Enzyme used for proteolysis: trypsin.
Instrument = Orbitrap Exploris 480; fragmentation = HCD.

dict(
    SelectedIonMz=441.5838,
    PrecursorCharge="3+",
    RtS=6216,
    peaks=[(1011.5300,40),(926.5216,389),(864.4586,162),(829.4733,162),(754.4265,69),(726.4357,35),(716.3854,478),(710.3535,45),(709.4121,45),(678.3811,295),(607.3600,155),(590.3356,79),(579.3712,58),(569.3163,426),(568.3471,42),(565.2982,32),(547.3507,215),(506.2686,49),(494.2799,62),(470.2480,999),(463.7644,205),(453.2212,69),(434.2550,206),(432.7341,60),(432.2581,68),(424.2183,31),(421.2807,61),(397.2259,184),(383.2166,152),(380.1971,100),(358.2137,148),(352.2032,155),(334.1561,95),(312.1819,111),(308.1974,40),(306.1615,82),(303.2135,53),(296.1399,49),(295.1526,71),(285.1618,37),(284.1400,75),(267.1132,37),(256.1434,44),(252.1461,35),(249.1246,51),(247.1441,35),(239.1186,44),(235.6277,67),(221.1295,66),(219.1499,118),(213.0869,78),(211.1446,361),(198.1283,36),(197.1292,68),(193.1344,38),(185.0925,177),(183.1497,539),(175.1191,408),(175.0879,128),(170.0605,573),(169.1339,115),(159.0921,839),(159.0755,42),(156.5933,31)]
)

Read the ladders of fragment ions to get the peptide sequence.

Neutral precursor mass: 1321.730 Da, from m/z 441.5838 at charge 3+.

The y series is read from the C-terminus and starts from water plus a proton (19.018):
y1 175.1191: +156.1013 = R
y2 312.1819: +137.0628 = H
y3 383.2166: +71.0347 = A
y4 470.2480: +87.0314 = S
y5 569.3163: +99.0683 = V
y6 716.3854: +147.0691 = F
y7 829.4733: +113.0879 = L/I
y8 926.5216: +97.0483 = P
What remains between the final y ion and the whole peptide (MH+)? 396.22 = a gap of unknown composition

Start at 1.007 (a proton) and follow the b series from the N-terminus:
b2 284.1400: +283.1327 = a gap (could be P + W, in either order)
b3 397.2259: +113.0859 = L/I
b4 494.2799: +97.0540 = P
b5 607.3600: +113.0801 = L/I
b6 754.4265: +147.0665 = F

Combined: (283.1327 Da)LPLFVSAHR. These steps give only the mass of each gap. Read L as L or I.

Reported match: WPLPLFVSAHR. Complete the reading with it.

283.1327 Da is WP, whose residues add up to 283.132.
Peptide mass: 1321.730 Da (calculated).

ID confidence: very strong
Fragment assignments:
156.5933: y2²⁺
159.0755: internal-SA
159.0921: immonium W
175.1191: y1
183.1497: internal-PL-CO
211.1446: internal-PL
219.1499: internal-FV-CO
235.6277: y4²⁺
247.1441: internal-FV
256.1434: a2
284.1400: b2
285.1618: y5²⁺
295.1526: y2-NH3
308.1974: internal-PLP
312.1819: y2
358.2137: internal-PLF
383.2166: y3
397.2259: b3
421.2807: internal-PLPL
453.2212: y4-NH3
463.7644: y8²⁺
470.2480: y4
494.2799: b4
568.3471: internal-PLPLF
569.3163: y5
607.3600: b5
716.3854: y6
726.4357: a6
754.4265: b6
829.4733: y7
926.5216: y8
Likely also present: DPVFWMIMKR/3 at m/z 441.56, with b2 213.0869, y2 303.2135, y3 434.2550, y5 678.3811, y6 864.4586, y7 1011.5300